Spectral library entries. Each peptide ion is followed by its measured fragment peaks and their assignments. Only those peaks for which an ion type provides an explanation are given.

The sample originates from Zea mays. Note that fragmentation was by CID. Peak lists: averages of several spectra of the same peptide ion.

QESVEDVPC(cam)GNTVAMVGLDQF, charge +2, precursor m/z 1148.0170
409.170 21 y3
427.175 6 b4-NH3
444.201 13 b4
561.267 6 y5-H2O
562.254 12 y5-NH3
573.246 18 b5
579.269 16 y5
670.260 7 b6-H2O
671.237 6 b6-NH3
678.338 37 y6
688.264 20 b6
759.350 18 a7
787.334 100 b7
809.380 12 y7
880.407 26 y8
979.480 7 y9
1101.445 6 b10
1316.527 11 b12
1486.632 8 b14
1508.670 7 y14
Conf.: very strong, 99%

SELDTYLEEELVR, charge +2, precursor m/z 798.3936
217.079 25 b2
330.159 11 b3
387.273 19 y3
445.190 49 b4
546.237 33 b5
624.794 18 y10-H2O^2
645.341 33 y5
681.296 13 a6
690.342 18 y11^2
691.287 17 b6-H2O
709.299 23 b6
774.394 70 y6
822.380 18 b7
887.470 100 y7
1050.539 83 y8
1133.573 10 y9-H2O
1151.585 19 y9
1152.586 19 y9 M+1
1266.621 24 y10
Conf.: very strong, 99%

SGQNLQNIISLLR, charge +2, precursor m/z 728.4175
273.121 9 b3
288.199 30 y2
370.133 12 b4-NH3
387.160 28 b4
388.158 11 b4 M+1
470.277 7 y8-NH3^2
472.245 11 a5
482.235 11 b5-H2O
483.219 26 b5-NH3
488.313 44 y4
500.245 45 b5
501.241 8 b5 M+1
601.391 80 y5
610.284 7 b6-H2O
611.272 16 b6-NH3
628.305 26 b6
647.872 8 y11-NH3^2
714.480 33 y6
719.912 19 p-NH3^2
725.318 17 b7-NH3
827.431 18 a8
828.515 100 y7
855.418 19 b8
938.569 9 y8-H2O
939.557 22 y8-NH3
951.497 8 b9-NH3
952.508 9 b9-NH3 M+1
956.579 82 y8
968.490 9 b9
1037.541 9 b10-H2O
1183.718 20 y10
Conf.: very strong, 99%

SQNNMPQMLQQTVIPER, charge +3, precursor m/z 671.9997
401.206 42 y3
444.175 15 b4
514.291 44 y4
558.197 26 b5-NH3
575.216 65 b5
613.357 22 y5
714.405 100 y6
720.380 22 y12^2
720.877 29 y12^2 M+1
824.458 9 y7-H2O
842.463 88 y7
931.360 45 b8
953.492 21 y8-NH3
970.518 39 y8
1026.432 23 b9-H2O
1027.420 8 b9-NH3
Conf.: very strong, 99%

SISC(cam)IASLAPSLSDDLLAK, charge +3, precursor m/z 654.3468
231.056 9 int. DD
248.063 12 int. SC(cam)
256.126 8 int. APS
521.285 22 y10-NH3^2
529.782 46 y10^2
530.286 53 y10^2 M+1
543.254 11 b5-H2O
559.340 14 y5
561.251 10 b5
565.304 34 y11^2
614.283 34 b6-H2O
665.336 7 y13^2
674.362 28 y6
701.316 32 b7-H2O
719.333 26 b7
744.368 7 y7-NH3
757.420 7 y15^2
761.398 50 y7
814.406 19 b8-H2O
828.429 41 y16-H2O^2
874.475 25 y8
885.435 18 b9-H2O
961.503 41 y9
1058.554 100 y10
1129.582 22 y11
Conf.: very strong, 99%